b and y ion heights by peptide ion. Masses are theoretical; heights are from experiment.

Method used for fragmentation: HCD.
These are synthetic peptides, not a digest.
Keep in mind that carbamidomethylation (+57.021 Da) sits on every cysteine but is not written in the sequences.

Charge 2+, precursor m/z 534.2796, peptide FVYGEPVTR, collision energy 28
175.119 2 y1
236.648 1 y4++
247.144 27 b2
276.167 1 y2
301.169 1 y5++
375.235 1 y3
410.207 2 b3
411.211 7 y7++
460.745 1 y8++
467.229 1 b4
472.288 29 y4
596.271 1 b5
601.330 5 y5
658.352 33 y6
821.415 100 y7
920.484 4 y8

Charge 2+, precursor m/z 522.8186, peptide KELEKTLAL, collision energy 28
132.102 78 y1
203.139 81 y2
258.145 20 b2
371.229 33 b3
421.753 24 b7++
457.271 54 b8++
500.271 34 b4
545.366 29 y5
628.366 35 b5
674.408 32 y6
729.414 17 b6
787.492 91 y7
842.498 53 b7
913.535 35 b8
916.535 100 y8

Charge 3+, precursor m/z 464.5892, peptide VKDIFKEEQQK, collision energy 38
138.089 1 y2++
147.113 43 y1
228.171 17 b2
275.171 20 y2
331.161 3 y5++
343.198 21 b3
395.209 21 y6++
403.230 16 y3
456.282 4 b4
468.743 34 y7++
525.285 7 y8++
532.273 51 y4
582.798 26 y9++
603.350 2 b5
646.846 22 y10++
661.315 100 y5
789.410 64 y6
936.479 58 y7
1049.563 10 y8
1164.589 12 y9

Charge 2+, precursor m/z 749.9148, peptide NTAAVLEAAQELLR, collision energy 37
175.119 33 y1
216.098 86 b2
287.135 53 b3
288.203 10 y2
358.172 57 b4
401.287 15 y3
457.241 11 b5
530.330 9 y4
570.325 2 b6
658.388 13 y5
699.367 1 b7
729.425 29 y6
800.462 56 y7
929.505 64 y8
1042.589 100 y9
1141.658 48 y10
1212.695 36 y11
1283.732 19 y12

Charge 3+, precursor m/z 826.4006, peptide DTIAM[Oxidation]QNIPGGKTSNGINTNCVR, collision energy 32
175.119 5 y1
217.082 10 b2
330.166 8 b3
401.203 8 b4
548.261 8 y4
649.309 9 y5
682.341 3 y12++
710.852 5 y13++
739.362 7 y14++
763.352 21 y6
787.889 100 y15++
790.340 5 b7
844.431 9 y16++
876.436 5 y7
901.452 5 y17++
903.424 8 b8
933.457 13 y8
965.470 7 b19++
965.482 7 y18++
1047.500 10 y9
1074.518 6 y20++
1134.532 10 y10
1235.580 13 y11
1574.770 19 y15

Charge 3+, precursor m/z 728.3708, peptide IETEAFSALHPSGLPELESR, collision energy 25
175.119 2 y1
243.134 51 b2
262.151 2 y2
344.182 7 b3
365.690 4 y6++
473.224 4 b4
504.278 2 y4
542.785 6 y10++
544.261 3 b5
611.315 5 y11++
642.317 2 b12++
667.857 3 y12++
730.373 7 y6
746.891 17 y14++
820.426 29 y15++
855.944 38 y16++
920.465 23 y17++
962.483 5 b9
970.989 100 y18++
987.511 2 y9
1035.510 19 y19++
1084.563 19 y10
1221.622 3 y11

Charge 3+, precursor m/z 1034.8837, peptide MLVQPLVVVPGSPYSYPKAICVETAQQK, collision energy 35
147.113 5 y1
245.132 100 b2
275.171 6 y2
344.200 24 b3
403.230 6 y3
472.259 3 b4
474.267 6 y4
575.315 11 y5
682.396 2 b6
686.866 2 y12++
704.357 8 y6
963.456 9 y8
985.488 3 y17++
1062.525 6 y19++
1076.541 6 y9
1147.578 5 y10
1161.594 3 y21++
1275.673 2 y11
1372.725 17 y12
1535.789 2 y13
1622.821 2 y14

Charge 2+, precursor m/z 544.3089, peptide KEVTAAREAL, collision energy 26
132.102 3 y1
203.139 1 y2
258.145 10 b2
357.213 21 b3
378.722 1 b7++
443.243 7 b8++
458.261 6 b4
478.762 29 b9++
488.283 7 y4
529.298 6 b5
559.320 18 y5
600.335 3 b6
630.357 24 y6
731.405 65 y7
756.436 3 b7
830.473 98 y8
885.479 1 b8
956.516 2 b9
959.516 100 y9